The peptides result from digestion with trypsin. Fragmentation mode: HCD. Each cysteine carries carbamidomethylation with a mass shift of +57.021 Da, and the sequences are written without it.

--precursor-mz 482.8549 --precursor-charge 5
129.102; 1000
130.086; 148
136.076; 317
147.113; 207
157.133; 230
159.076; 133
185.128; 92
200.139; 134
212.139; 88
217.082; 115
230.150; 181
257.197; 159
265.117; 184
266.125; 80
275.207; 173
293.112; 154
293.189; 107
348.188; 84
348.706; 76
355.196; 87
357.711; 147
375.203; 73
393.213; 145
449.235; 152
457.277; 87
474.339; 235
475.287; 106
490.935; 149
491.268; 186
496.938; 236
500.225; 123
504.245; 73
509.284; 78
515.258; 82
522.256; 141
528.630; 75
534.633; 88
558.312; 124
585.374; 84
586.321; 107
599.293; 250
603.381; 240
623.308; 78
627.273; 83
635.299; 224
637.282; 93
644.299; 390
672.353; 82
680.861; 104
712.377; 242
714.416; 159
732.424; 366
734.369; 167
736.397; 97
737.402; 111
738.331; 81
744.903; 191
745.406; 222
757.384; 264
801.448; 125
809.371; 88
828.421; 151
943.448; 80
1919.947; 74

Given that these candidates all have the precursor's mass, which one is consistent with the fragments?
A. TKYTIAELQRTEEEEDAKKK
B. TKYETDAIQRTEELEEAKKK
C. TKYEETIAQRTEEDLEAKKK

The peptide is TKYETDAIQRTEELEEAKKK (B).

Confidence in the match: very strong
Annotated peaks: y1-H2O 129.102, y1-NH3 130.086, immonium Y 136.076, y1 147.113, b2-H2O 212.139, b2 230.150, y2-H2O 257.197, y2 275.207, y5-H2O^2 293.189, y6-H2O^2 357.711, b3-H2O 375.203, b3 393.213, internal-EAKK 457.277, y4 474.339, y12^3 496.938, b4-H2O 504.245, internal-QRTE 515.258, b4 522.256, y13^3 534.633, y14^3 558.312, y5-H2O 585.374, y5 603.381, b5 623.308, y6-H2O 714.416, y6 732.424, y12-NH3^2 736.397, b6 738.331, y12^2 744.903, y12^2 13C 745.406, y13^2 801.448, b7 809.371